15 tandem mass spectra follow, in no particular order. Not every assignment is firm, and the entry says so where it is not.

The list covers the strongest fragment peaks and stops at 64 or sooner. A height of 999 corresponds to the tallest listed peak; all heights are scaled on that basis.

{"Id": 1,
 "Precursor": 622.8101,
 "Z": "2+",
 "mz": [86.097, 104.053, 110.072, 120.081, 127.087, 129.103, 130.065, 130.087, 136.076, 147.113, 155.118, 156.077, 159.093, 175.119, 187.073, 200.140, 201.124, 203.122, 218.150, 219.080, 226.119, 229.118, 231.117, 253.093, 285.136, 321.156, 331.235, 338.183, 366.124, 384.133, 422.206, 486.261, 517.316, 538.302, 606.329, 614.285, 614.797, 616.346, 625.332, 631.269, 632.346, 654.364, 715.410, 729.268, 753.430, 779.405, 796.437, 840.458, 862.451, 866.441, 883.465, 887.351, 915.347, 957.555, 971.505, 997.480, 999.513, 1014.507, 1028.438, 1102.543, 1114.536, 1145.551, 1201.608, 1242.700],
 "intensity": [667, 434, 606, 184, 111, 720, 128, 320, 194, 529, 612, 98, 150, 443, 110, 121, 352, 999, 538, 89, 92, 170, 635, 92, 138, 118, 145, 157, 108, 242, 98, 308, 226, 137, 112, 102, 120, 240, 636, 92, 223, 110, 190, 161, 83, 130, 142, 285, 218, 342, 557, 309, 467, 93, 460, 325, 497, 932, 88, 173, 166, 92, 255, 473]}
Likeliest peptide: VMMSK[+43.0058]STVYR, 90%
Matched intensity: 35% | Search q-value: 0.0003
Peak annotations: y1 = 175.119 | y2 = 338.183 | y4 = 538.302 | y5 = 625.332 | y6 = 796.437 | y7 = 883.465 | y8 = 1014.507 | y9 = 1145.551 | b2 = 231.117 | y2-NH3 = 321.156 | y6-NH3 = 779.405 | y7-NH3 = 866.441 | y8-NH3 = 997.480 | a2 = 203.122 | Imm-M = 104.053 | Imm-Y = 136.076

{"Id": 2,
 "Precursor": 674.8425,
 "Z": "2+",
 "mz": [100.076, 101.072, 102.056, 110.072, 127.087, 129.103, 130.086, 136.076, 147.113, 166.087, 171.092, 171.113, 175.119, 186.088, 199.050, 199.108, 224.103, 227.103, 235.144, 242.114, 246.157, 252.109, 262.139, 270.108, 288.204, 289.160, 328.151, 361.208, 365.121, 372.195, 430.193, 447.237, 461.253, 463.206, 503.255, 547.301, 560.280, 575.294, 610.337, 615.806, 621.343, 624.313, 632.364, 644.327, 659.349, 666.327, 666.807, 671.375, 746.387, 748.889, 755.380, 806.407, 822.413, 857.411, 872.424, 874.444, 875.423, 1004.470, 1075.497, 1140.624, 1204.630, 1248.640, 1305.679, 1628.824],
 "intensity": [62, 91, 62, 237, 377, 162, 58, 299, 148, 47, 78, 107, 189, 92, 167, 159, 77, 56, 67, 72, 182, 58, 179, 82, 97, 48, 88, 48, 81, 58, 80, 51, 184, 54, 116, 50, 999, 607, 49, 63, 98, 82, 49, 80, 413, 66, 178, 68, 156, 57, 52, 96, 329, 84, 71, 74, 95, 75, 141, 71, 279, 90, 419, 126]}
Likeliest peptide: TPELM[+15.9949]QK[+43.0058]TVDK, 40%
Peak annotations: y1 = 147.113 | y2 = 262.139 | y3 = 361.208 | y10²⁺ = 624.313 | b2 = 199.108 | b3 = 328.151 | y1-H2O = 129.103 | y1-NH3 = 130.086 | y10-NH3²⁺ = 615.806 | a2 = 171.113 | precursor-NH3²⁺ = 666.327 | Imm-Q = 101.072 | Imm-E = 102.056

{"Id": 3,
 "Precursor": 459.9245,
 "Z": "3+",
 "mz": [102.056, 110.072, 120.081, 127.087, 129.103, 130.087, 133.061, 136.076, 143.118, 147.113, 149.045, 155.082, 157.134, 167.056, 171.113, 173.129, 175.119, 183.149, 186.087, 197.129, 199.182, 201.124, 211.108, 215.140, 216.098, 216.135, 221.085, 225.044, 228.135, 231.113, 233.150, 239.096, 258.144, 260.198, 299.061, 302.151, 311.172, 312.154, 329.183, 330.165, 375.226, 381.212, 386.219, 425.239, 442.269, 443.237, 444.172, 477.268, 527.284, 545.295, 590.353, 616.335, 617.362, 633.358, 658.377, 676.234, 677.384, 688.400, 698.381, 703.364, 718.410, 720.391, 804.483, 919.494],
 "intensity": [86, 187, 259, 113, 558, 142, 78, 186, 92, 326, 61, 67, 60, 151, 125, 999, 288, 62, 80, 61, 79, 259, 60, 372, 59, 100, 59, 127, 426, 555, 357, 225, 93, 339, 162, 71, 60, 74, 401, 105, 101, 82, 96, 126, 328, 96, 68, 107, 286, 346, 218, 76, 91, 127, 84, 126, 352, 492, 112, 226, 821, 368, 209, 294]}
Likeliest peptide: SKIESISSK[+43.0058]DIK, 90%
Matched intensity: 24% | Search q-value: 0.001
Peak annotations: y1 = 147.113 | y2 = 260.198 | y3 = 375.226 | y5 = 633.358 | y6 = 720.391 | b2 = 216.135 | b5 = 545.295 | b6 = 658.377 | b11²⁺ = 616.335 | y1-H2O = 129.103 | y1-NH3 = 130.087 | y6-NH3 = 703.364 | b5-H2O = 527.284 | Imm-E = 102.056

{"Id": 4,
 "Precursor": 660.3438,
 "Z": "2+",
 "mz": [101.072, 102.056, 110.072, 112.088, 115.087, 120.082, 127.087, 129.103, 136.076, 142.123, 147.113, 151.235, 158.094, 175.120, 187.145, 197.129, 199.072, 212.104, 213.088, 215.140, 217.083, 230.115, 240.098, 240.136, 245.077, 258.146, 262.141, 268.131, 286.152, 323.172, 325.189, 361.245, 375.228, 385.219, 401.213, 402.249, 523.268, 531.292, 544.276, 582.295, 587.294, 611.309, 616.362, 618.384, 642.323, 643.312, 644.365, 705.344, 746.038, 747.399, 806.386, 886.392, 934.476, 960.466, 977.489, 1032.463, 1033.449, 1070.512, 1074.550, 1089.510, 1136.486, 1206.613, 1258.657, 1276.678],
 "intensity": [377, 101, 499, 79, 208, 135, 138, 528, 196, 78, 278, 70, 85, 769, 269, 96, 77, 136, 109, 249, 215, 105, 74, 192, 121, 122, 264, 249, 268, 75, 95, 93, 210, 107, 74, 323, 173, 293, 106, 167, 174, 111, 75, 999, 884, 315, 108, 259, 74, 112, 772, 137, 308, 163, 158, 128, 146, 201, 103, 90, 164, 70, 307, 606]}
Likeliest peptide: LTQK[+43.0058]TNSEIDK, 90%
Matched intensity: 29% | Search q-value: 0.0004
Peak annotations: y1 = 147.113 | y2 = 262.141 | y3 = 375.228 | y6 = 705.344 | y7 = 806.386 | y8 = 977.489 | b2 = 215.140 | b10²⁺ = 587.294 | y1-H2O = 129.103 | y8-NH3 = 960.466 | y9-H2O²⁺ = 544.276 | b2-H2O = 197.129 | b3-H2O = 325.189 | a2 = 187.145 | int(TQK[+43.0058]) = 401.213 | Imm-Q = 101.072 | Imm-E = 102.056

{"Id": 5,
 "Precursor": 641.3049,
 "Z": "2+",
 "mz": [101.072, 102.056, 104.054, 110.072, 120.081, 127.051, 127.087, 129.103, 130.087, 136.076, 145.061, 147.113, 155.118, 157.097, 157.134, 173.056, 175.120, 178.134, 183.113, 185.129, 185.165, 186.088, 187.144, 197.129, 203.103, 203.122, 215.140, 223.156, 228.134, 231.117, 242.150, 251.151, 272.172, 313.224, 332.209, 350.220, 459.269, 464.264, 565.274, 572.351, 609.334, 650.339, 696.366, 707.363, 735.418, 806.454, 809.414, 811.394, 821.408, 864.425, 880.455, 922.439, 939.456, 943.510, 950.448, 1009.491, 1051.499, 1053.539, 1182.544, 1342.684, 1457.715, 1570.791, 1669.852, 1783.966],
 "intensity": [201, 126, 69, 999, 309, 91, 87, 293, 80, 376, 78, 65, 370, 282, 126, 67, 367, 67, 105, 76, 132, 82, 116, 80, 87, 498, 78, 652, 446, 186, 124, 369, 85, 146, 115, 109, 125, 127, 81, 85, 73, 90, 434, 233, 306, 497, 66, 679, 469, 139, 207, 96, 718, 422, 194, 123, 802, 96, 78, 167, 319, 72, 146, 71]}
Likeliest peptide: VMTENGWFAAR, 99%
Matched intensity: 25% | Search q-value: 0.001
Peak annotations: y1 = 175.120 | y4 = 464.264 | y5 = 650.339 | y6 = 707.363 | y7 = 821.408 | y8 = 950.448 | y9 = 1051.499 | y10 = 1182.544 | b2 = 231.117 | a2 = 203.122 | Imm-E = 102.056 | Imm-M = 104.054 | Imm-F = 120.081

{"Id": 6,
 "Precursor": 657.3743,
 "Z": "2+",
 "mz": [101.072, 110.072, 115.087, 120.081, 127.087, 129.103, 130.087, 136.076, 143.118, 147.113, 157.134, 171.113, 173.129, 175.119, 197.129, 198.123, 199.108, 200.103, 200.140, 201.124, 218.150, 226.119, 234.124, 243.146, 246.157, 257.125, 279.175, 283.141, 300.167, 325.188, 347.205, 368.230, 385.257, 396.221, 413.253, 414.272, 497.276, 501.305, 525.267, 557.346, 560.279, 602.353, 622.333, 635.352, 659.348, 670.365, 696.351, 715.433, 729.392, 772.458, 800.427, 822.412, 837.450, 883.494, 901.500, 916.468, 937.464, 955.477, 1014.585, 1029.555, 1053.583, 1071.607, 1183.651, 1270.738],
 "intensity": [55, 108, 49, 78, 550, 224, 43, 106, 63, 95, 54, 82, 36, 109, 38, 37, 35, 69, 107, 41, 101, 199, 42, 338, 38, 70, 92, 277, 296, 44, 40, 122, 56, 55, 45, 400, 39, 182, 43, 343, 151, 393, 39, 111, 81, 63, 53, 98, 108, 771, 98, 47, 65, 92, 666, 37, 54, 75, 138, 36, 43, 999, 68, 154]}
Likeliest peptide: AK[+43.0058]GLEGITSPVAK, 90%
Matched intensity: 63%
Peak annotations: y1 = 147.113 | y2 = 218.150 | y4 = 414.272 | y5 = 501.305 | y6 = 602.353 | y7 = 715.433 | y8 = 772.458 | y9 = 901.500 | y10 = 1014.585 | y11 = 1071.607 | b2 = 243.146 | b3 = 300.167 | b4 = 413.253 | y1-H2O = 129.103 | y1-NH3 = 130.087 | y2-H2O = 200.140 | y2-NH3 = 201.124 | y9-H2O = 883.494 | b2-NH3 = 226.119 | b3-NH3 = 283.141 | b4-NH3 = 396.221 | b5-NH3 = 525.267 | a4 = 385.257 | int(GL-CO) = 143.118 | int(GL) = 171.113 | int(PV) = 197.129

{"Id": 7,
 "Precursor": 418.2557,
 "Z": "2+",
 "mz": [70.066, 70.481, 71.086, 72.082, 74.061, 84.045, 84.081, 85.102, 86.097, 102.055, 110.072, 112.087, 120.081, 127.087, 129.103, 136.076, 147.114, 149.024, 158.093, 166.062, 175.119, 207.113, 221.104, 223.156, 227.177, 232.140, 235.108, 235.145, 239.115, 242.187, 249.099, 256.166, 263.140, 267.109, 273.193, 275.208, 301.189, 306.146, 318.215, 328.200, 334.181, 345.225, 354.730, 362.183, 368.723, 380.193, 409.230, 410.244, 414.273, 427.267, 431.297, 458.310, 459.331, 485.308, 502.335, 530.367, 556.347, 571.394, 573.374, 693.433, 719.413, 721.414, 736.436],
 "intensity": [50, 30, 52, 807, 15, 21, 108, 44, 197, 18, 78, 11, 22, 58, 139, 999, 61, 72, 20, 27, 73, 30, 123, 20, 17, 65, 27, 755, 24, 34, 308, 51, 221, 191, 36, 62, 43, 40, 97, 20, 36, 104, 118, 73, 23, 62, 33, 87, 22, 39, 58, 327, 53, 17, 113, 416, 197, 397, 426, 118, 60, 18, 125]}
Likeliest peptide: VYAALK[+43.0058]K, 90%
Matched intensity: 59% | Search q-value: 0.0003
Peak annotations: y1 = 147.114 | y2 = 318.215 | y3 = 431.297 | y4 = 502.335 | y5 = 573.374 | y6 = 736.436 | y6²⁺ = 368.723 | b2 = 263.140 | b3 = 334.181 | y1-H2O = 129.103 | y2-NH3 = 301.189 | y3-NH3 = 414.273 | y4-NH3 = 485.308 | y5-NH3 = 556.347 | y6-NH3 = 719.413 | a2 = 235.145 | int(YA-CO) = 207.113 | int(YA) = 235.108 | int(AAL) = 256.166 | int(YAA) = 306.146 | int(AALK[+43.0058]) = 427.267 | Imm-V = 72.082 | Imm-K-NH3 = 84.081 | Imm-L/I = 86.097 | Imm-Y = 136.076

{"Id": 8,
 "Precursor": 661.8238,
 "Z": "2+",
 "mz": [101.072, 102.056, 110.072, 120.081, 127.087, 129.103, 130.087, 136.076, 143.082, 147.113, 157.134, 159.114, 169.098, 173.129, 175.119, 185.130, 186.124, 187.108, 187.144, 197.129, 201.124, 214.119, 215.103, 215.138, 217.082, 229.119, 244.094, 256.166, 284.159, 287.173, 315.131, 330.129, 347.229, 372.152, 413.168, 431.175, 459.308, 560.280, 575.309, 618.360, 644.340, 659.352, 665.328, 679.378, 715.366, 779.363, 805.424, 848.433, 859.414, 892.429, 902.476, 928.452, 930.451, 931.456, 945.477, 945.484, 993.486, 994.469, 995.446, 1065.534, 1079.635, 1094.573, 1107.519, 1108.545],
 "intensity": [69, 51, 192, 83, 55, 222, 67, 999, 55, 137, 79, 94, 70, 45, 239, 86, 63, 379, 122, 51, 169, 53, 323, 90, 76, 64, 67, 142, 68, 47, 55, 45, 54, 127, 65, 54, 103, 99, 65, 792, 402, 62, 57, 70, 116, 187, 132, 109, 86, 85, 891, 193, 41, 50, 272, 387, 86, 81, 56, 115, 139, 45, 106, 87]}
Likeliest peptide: VDYPGGEK[+43.0058]WTK, 40%
Peak annotations: y1 = 147.113 | y7 = 848.433 | y8 = 945.477 | y9 = 1108.545 | b2 = 215.103 | y1-H2O = 129.103 | y1-NH3 = 130.087 | y8-NH3 = 928.452 | a2 = 187.108 | int(GGE) = 244.094 | Imm-E = 102.056 | Imm-Y = 136.076

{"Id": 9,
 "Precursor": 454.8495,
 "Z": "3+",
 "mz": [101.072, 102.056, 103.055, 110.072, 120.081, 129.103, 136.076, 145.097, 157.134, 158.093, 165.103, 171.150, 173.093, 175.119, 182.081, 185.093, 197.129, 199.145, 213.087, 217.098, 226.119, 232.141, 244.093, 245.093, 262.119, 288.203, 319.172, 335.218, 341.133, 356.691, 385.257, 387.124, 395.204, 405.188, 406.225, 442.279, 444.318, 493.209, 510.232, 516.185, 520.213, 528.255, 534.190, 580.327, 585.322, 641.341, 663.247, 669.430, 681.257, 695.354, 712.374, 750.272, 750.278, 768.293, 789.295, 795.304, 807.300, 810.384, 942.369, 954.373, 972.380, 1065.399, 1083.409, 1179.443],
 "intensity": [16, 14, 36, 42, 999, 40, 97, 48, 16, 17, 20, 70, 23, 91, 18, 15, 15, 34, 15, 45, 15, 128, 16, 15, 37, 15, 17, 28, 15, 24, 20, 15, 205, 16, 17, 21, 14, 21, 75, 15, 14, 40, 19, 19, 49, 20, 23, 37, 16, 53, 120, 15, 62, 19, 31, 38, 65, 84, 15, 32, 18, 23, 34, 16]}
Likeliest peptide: FNEFGSFDYGR with an aluminium ion in place of three protons (+23.958 Da) (unlocalised), 90%
Peak annotations: y1 = 175.119 | y2 = 232.141 | y3 = 395.204 | y4 = 534.190 | y5 = 681.257 | y5²⁺ = 341.133 | y6 = 768.293 | y8 = 972.380 | b2 = 262.119 | y1-NH3 = 158.093 | y5-H2O = 663.247 | y6-H2O = 750.278 | y7-H2O = 807.300 | y8-H2O = 954.373 | y9-H2O = 1083.409 | b2-NH3 = 245.093 | int(NE) = 244.093 | Imm-E = 102.056 | Imm-F = 120.081 | Imm-Y = 136.076

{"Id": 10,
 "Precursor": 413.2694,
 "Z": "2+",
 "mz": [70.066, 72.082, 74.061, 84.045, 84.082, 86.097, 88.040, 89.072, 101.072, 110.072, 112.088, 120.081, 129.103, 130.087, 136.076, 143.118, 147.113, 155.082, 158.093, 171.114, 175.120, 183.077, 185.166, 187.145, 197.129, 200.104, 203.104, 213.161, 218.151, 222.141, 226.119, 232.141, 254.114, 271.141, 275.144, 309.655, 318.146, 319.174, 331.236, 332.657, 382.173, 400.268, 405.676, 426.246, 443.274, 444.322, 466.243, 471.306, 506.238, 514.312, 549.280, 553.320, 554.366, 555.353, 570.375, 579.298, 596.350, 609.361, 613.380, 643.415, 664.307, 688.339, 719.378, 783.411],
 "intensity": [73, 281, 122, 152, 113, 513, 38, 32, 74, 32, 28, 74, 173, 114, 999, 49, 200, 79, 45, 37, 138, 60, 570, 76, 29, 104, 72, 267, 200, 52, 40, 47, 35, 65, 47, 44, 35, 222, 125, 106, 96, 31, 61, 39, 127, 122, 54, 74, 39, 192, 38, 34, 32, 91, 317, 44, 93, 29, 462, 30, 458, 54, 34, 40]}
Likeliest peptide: VIVAPK[+43.0058]R, 90%
Matched intensity: 35% | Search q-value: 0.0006
Peak annotations: y1 = 175.120 | y3 = 443.274 | y4 = 514.312 | y5 = 613.380 | b2 = 213.161 | y1-NH3 = 158.093 | y3-NH3 = 426.246 | y5-NH3 = 596.350 | a2 = 185.166 | Imm-P = 70.066 | Imm-V = 72.082 | Imm-L/I = 86.097 | Imm-R-NH3 = 112.088

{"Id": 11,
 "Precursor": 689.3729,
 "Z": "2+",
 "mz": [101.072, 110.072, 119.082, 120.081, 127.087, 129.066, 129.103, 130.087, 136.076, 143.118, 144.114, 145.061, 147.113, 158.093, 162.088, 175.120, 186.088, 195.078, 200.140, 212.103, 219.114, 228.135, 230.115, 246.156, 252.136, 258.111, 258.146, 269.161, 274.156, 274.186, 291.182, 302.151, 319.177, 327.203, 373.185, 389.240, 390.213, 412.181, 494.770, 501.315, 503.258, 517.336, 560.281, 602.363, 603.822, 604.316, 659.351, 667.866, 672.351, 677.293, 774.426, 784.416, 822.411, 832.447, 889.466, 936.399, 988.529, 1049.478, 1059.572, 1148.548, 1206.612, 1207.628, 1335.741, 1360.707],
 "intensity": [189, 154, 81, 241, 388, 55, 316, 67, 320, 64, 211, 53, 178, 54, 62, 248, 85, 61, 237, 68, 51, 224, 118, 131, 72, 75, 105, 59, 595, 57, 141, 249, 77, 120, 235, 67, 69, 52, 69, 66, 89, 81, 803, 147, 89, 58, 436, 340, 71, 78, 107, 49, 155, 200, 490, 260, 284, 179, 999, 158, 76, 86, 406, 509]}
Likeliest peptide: K[+43.0058]FAVDQEKLEK, 90%
Matched intensity: 35%
Peak annotations: y1 = 147.113 | y3 = 389.240 | y4 = 517.336 | y7 = 889.466 | y8 = 988.529 | y8²⁺ = 494.770 | y9 = 1059.572 | y10²⁺ = 603.822 | b2 = 319.177 | b3 = 390.213 | b5 = 604.316 | y1-H2O = 129.103 | y1-NH3 = 130.087 | y2-H2O = 258.146 | b2-NH3 = 302.151 | b3-NH3 = 373.185 | a1 = 144.114 | a2 = 291.182 | Imm-Q = 101.072 | Imm-F = 120.081

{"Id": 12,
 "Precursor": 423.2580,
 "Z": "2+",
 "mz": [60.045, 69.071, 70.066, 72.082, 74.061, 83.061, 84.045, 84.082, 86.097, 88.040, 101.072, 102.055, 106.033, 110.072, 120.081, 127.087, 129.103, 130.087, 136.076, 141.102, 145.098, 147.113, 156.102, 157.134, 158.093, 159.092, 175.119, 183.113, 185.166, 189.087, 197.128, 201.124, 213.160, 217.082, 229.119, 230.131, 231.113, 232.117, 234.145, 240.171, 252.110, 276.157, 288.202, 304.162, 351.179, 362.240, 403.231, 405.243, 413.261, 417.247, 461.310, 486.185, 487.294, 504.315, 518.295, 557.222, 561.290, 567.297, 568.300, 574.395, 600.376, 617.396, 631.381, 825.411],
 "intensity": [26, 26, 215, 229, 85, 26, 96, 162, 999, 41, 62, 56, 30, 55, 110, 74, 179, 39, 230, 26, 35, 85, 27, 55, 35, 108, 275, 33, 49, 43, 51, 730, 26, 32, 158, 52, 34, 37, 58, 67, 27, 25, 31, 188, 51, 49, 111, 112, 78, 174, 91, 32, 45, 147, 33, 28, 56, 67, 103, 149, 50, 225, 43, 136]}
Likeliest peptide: DIIVK[+43.0058]SK, 90%
Matched intensity: 49% | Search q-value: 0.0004
Peak annotations: y1 = 147.113 | y2 = 234.145 | y3 = 405.243 | y4 = 504.315 | y5 = 617.396 | b2 = 229.119 | y1-H2O = 129.103 | y1-NH3 = 130.087 | y5-NH3 = 600.376 | a1 = 88.040 | a2 = 201.124 | int(IV-CO) = 185.166 | int(IV) = 213.160 | Imm-S = 60.045 | Imm-V = 72.082 | Imm-K-NH3 = 84.082 | Imm-L/I = 86.097

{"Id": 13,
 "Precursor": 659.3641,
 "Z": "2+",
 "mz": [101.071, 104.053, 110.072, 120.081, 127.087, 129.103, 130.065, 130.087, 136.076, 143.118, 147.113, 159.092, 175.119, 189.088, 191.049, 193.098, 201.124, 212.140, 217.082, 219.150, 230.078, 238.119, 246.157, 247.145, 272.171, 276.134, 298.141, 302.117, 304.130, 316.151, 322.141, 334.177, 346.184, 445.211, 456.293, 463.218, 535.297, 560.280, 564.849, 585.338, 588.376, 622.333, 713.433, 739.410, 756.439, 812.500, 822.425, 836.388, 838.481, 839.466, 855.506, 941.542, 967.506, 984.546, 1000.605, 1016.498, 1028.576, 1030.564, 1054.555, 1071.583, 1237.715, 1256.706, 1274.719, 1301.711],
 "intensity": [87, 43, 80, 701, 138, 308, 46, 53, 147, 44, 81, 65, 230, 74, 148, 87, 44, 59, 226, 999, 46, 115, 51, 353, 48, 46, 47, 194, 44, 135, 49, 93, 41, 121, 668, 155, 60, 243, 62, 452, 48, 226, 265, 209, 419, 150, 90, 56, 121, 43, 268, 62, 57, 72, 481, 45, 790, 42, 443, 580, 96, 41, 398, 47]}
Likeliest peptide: FVSEVK[+43.0058]EPALR, 90%
Matched intensity: 54% | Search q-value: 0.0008
Peak annotations: y1 = 175.119 | y4 = 456.293 | y5 = 585.338 | y6 = 756.439 | y7 = 855.506 | y8 = 984.546 | y9 = 1071.583 | b2 = 247.145 | b3 = 334.177 | b4 = 463.218 | y6-NH3 = 739.410 | y7-NH3 = 838.481 | y9-NH3 = 1054.555 | b4-H2O = 445.211 | a2 = 219.150 | int(SE-CO) = 189.088 | int(SE) = 217.082 | int(EPA) = 298.141 | int(VSE) = 316.151 | Imm-F = 120.081

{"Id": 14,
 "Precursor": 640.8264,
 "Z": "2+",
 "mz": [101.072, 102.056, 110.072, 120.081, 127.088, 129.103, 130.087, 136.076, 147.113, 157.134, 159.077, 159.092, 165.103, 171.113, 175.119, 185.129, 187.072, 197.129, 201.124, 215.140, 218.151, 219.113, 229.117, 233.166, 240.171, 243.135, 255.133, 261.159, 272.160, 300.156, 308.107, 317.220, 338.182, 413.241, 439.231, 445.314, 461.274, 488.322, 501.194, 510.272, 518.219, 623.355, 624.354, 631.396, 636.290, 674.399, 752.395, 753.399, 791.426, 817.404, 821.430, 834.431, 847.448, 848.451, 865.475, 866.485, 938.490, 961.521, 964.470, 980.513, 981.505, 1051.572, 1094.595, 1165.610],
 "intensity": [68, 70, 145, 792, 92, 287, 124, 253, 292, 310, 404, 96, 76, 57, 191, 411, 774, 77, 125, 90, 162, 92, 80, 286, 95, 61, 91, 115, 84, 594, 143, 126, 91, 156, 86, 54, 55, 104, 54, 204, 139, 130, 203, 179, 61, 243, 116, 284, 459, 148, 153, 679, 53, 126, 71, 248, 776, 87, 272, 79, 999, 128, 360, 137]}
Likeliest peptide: DALFC[+57.0215]WK[+43.0058]VAK, 90%
Matched intensity: 60% | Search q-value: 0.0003
Peak annotations: y1 = 147.113 | y2 = 218.151 | y3 = 317.220 | y4 = 488.322 | y5 = 674.399 | y6 = 834.431 | y7 = 981.505 | y8 = 1094.595 | b2 = 187.072 | b3 = 300.156 | y1-H2O = 129.103 | y1-NH3 = 130.087 | y2-NH3 = 201.124 | y6-NH3 = 817.404 | y7-NH3 = 964.470 | a2 = 159.077 | a3 = 272.160 | int(AL-CO) = 157.134 | int(VA) = 171.113 | int(AL) = 185.129 | int(LF-CO) = 233.166 | int(LF) = 261.159 | int(FC[+57.0215]) = 308.107 | int(C[+57.0215]WK[+43.0058]) = 518.219 | Imm-F = 120.081 | Imm-W = 159.092

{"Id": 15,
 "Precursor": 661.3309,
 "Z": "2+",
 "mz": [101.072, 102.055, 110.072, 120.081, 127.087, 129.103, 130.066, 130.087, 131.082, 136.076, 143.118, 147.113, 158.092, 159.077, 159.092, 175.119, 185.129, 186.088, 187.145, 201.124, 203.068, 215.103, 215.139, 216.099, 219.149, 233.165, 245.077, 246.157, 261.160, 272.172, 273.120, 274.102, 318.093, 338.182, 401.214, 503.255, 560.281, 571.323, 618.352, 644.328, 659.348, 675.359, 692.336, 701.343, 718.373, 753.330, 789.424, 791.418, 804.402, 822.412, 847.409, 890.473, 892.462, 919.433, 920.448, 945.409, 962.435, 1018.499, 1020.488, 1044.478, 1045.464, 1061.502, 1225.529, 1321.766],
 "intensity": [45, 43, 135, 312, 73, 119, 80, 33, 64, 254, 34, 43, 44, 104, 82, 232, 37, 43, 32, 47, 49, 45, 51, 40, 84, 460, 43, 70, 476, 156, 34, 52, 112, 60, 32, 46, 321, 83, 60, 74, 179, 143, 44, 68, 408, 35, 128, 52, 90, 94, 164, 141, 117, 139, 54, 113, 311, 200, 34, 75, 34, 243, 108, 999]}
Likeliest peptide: IFVDEGPSMK[+43.0058]R, 90%
Matched intensity: 36% | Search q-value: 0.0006
Peak annotations: y1 = 175.119 | y6 = 718.373 | y7 = 847.409 | y8 = 962.435 | y9 = 1061.502 | b2 = 261.160 | y1-NH3 = 158.092 | y6-NH3 = 701.343 | y8-NH3 = 945.409 | y9-NH3 = 1044.478 | a2 = 233.165 | Imm-E = 102.055 | Imm-F = 120.081

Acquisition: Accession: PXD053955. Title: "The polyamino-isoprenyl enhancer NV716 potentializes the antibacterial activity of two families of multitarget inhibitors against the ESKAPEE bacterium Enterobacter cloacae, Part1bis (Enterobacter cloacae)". Taxonomy: Enterobacter cloacae. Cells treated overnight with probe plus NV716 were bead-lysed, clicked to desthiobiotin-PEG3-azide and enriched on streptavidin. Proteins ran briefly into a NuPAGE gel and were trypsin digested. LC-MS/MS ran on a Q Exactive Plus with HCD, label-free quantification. Proteins were subjected to digestion with trypsin. Spectra from Q Exactive Plus. The software merged each recognised isotope cluster into one peak at charge 1.